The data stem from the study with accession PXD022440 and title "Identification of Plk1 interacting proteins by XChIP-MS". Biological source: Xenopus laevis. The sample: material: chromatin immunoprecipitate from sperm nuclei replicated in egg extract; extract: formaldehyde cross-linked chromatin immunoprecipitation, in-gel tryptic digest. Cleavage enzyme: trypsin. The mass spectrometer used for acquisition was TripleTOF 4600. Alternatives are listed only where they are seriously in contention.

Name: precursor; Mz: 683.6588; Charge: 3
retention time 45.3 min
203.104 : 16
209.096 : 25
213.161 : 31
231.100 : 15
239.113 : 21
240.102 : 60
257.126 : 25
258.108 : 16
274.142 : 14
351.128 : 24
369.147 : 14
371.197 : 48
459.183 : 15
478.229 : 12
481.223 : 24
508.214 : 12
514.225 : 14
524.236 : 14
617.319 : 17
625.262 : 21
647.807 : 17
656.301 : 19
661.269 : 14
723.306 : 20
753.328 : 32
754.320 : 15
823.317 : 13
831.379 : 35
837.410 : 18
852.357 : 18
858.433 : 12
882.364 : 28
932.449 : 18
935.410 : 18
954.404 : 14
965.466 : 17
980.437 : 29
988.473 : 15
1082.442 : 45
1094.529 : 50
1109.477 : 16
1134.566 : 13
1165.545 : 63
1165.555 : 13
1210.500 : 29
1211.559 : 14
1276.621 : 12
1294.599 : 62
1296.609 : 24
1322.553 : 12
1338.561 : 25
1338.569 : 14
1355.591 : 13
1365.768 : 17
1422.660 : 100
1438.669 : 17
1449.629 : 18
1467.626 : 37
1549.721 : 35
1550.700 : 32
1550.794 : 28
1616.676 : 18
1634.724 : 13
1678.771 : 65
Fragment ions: b2 213.161 | y3 274.142 | y4 371.197 | int. EQQQ 514.225 | b11(2+) 647.807 | b14-NH3(2+) 831.379 | b7 837.410 | b8 965.466 | b17(2+) 980.437 | b9 1094.529 | b10 1165.545 | b11 1294.599 | b12 1422.660 | b13 1550.700 | b14 1678.771
Peptide: LVTEEQHQEAEQQQPSPA
Conf.: 99%
Next best: nothing close
PTMs: none | Precursor error: +4.8 ppm | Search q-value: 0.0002 | Neutral mass: 2047.955 Da | Residues the ladder does not order: L1-V2, T3-H7, S16-P17